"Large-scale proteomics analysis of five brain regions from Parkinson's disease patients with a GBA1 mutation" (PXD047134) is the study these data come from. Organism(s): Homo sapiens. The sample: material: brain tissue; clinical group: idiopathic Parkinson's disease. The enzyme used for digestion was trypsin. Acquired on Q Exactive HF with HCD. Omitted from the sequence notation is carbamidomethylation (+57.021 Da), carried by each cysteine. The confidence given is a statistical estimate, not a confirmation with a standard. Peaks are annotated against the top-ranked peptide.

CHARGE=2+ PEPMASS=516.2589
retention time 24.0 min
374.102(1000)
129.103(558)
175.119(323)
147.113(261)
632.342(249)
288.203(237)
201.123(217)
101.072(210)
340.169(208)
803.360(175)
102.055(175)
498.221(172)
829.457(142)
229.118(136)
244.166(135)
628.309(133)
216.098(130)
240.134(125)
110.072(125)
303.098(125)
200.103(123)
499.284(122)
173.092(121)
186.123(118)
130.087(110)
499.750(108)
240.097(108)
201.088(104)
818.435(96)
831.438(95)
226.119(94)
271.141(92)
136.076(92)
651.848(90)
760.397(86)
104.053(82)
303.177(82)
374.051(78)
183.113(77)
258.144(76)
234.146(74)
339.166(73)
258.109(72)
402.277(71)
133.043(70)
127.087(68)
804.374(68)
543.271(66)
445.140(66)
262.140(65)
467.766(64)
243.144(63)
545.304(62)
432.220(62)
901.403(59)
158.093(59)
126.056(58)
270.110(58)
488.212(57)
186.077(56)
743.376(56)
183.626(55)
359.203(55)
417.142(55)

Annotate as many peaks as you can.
{"immonium Q": 101.072, "a1": 102.055, "y1-NH3": 158.093, "a2": 173.092, "y1": 175.119, "b2": 201.088, "y2": 303.177, "y3": 432.220, "y4": 545.304, "y5": 632.342, "y6-NH3": 743.376, "y6": 760.397, "y7": 831.438}

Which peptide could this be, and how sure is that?
EAAQSIEQR
Match probability: 99%

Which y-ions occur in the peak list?
y1, y2, y3, y4, y5, y6 and y7.

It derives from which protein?
DENN domain-containing protein 5B (DENND5B, Q6ZUT9), residues 619 to 627.